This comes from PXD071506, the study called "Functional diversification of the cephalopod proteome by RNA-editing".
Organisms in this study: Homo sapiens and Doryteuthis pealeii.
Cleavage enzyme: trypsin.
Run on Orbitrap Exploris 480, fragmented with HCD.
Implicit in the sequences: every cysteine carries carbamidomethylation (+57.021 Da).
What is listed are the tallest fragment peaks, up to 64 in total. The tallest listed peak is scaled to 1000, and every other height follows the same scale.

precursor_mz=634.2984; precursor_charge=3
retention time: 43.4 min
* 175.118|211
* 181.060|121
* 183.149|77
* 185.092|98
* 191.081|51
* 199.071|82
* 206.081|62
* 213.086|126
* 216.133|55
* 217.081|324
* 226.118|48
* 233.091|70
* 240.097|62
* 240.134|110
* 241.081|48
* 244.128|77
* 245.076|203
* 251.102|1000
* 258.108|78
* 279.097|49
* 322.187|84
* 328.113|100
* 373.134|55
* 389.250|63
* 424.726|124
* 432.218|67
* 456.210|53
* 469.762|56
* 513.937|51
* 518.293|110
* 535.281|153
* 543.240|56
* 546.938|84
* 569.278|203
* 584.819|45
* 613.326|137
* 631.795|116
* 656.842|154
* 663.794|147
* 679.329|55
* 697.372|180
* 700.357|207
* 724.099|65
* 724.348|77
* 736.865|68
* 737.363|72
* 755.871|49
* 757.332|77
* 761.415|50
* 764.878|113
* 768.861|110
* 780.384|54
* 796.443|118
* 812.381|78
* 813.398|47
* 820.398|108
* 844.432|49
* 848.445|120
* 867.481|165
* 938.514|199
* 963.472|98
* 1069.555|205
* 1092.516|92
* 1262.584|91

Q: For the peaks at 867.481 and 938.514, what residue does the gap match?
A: The match is alanine (A): gap 71.033, residue mass 71.037.

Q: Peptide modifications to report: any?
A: The answer is no.

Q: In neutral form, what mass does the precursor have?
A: 1899.873 Da. Working: subtract the proton mass 1.00728 from the m/z, then multiply by 3.

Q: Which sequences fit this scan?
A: DEQESSGVMAAVKHQER
Conf.: secure

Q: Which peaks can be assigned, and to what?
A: 175.118: y(1), 217.081: a(2), 226.118: internal SGV-18, 240.097: internal EQ-18, 244.128: internal SGV, 245.076: b(2), 258.108: internal EQ, 373.134: b(3), 432.218: y(3), 469.762: y(8)^2+, 535.281: y(9)^2+, 569.278: y(4), 584.819: y(10)^2+, 613.326: y(11)^2+, 656.842: y(12)^2+, 697.372: y(5), 700.357: y(13)^2+, 755.871: y(14)-18^2+, 764.878: y(14)^2+, 796.443: y(6), 820.398: y(15)-17^2+, 867.481: y(7), 938.514: y(8), 1069.555: y(9)

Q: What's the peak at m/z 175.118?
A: The peak at m/z 175.118 comes from y(1), that is, the last residue (R), charge 1+.